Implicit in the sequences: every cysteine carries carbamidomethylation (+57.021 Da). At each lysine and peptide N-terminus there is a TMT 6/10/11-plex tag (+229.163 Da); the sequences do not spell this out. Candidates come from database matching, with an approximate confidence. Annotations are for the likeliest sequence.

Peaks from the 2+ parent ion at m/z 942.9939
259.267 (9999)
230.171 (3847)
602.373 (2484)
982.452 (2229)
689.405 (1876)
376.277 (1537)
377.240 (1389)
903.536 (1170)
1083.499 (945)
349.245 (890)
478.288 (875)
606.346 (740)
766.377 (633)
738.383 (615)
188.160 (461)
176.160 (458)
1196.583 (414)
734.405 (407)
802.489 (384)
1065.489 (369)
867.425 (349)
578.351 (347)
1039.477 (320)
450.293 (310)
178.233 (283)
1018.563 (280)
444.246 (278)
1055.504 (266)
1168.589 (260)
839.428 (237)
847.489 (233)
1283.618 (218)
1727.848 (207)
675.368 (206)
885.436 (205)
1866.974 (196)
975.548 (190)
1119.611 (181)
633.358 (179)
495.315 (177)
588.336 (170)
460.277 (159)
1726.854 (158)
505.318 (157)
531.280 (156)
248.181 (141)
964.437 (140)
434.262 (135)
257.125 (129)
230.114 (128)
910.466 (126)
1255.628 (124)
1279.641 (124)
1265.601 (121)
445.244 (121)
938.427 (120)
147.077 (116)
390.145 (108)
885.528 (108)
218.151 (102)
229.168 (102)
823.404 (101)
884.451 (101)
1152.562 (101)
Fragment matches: 376.277: y1+, 505.318: y2+, 602.373: y3+, 689.405: y4+, 802.489: y5+, 903.536: y6+, 1018.563: y7+, 1119.611: y8+, 1279.641: y9+, 377.240: b1+, 478.288: b2+, 606.346: b3+, 766.377: b4+, 867.425: b5+, 982.452: b6+, 1083.499: b7+, 1196.583: b8+, 1283.618: b9+, 885.528: y6-H2O+, 460.277: b2-H2O+, 588.336: b3-H2O+, 964.437: b6-H2O+, 1065.489: b7-H2O+, 1265.601: b9-H2O+, 349.245: a1+, 450.293: a2+, 578.351: a3+, 738.383: a4+, 839.428: a5+, 1055.504: a7+, 1168.589: a8+, 1255.628: a9+, 230.114: int. TQ, 390.145: int. TQC, 230.171: whole tag
Candidate peptides:
* FTQCTN(+0.98)TISPEK: very strong
Chemical formula: C76[13C]8H135N17[15N]2O27S; Theoretical neutral mass: 1883.9705 Da; Mass error: +1.5 ppm; Explained intensity: 61%; Backbone bonds with an ion: 11 of 11; Measured neutral mass: 1883.973 Da; Order not fixed by the main ion series: none

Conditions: Taxonomy: Bacillus subtilis PY79. Conditions of this sample: strain: PY79; material: mature spores; extract: high pH reversed-phase peptide fraction; fraction: 4. The protease used was trypsin. Spectra were acquired on Orbitrap Fusion.